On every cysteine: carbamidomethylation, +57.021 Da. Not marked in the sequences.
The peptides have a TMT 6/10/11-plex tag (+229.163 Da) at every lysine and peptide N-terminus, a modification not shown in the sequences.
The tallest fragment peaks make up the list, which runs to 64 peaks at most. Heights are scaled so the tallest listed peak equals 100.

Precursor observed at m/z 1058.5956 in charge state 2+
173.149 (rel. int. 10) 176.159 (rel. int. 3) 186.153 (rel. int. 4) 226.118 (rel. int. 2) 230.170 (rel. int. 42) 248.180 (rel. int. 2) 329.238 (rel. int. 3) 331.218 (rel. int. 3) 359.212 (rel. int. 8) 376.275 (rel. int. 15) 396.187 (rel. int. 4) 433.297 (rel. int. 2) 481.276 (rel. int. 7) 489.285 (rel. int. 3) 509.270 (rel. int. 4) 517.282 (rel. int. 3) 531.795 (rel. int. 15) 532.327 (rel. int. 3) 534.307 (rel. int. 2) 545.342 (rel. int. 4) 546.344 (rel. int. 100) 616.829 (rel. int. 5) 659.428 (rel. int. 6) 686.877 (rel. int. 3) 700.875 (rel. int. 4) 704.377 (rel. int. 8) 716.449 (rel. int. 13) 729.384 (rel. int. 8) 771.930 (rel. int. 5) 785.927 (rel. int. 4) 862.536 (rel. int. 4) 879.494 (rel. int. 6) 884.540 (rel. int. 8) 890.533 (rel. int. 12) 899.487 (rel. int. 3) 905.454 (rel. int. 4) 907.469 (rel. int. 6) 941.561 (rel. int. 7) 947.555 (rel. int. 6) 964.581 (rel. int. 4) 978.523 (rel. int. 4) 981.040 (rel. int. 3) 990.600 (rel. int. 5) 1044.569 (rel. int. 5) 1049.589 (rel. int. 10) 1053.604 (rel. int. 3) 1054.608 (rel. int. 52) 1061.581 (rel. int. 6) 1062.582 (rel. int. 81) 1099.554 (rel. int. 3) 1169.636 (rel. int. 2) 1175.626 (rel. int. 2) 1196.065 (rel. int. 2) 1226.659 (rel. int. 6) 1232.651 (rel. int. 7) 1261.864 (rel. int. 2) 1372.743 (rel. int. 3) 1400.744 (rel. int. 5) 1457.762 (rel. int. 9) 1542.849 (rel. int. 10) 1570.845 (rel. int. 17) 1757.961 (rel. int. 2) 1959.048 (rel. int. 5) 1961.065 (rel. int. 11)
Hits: no reliable match

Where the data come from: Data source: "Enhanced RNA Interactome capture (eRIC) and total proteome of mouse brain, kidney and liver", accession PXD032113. The sample was taken from Mus musculus. Proteins were proteolysed with trypsin. The spectra were recorded on Orbitrap Fusion Lumos.